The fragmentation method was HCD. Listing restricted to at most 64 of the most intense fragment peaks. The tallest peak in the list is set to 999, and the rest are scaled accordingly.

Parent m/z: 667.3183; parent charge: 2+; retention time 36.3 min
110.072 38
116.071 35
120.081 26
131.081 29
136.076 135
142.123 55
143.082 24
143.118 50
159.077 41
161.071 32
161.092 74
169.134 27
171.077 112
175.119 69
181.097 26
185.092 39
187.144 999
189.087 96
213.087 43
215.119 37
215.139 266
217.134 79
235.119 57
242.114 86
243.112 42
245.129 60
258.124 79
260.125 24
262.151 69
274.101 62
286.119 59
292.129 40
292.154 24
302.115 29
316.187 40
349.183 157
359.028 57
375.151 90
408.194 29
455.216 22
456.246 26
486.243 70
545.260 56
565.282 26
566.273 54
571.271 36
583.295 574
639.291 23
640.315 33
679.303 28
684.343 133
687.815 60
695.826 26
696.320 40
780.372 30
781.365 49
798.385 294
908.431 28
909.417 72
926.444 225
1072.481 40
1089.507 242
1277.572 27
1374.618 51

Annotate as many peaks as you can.
y5 583.295, y7 798.385, y9 1089.507, y8 926.444, y3 349.183, immonium Y 136.076, y6 684.343, a2 217.134, y8-NH3 909.417, y4 486.243, y2 262.151, y1 175.119, b2 245.129, int PH 235.119, y9++ 545.260, y5-NH3 566.273, y7-NH3 781.365, b9 1072.481, int YQ 292.129, immonium H 110.072, y7-H2O 780.372, b3 408.194, y8-H2O 908.431, immonium F 120.081, y5-H2O 565.282, y5++ 292.154, y8-NH3++ 455.216

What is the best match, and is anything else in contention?
PFYQNTPHSSR
How sure: near certain

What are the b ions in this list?
b2, b3 and b9.

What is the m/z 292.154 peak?
m/z: 292.154 | Ion: y5++ | Description: the last 5 residues (PHSSR), charge 2+

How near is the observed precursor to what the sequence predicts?
Referenced to the computed m/z of 667.3178, the error is +0.7 ppm.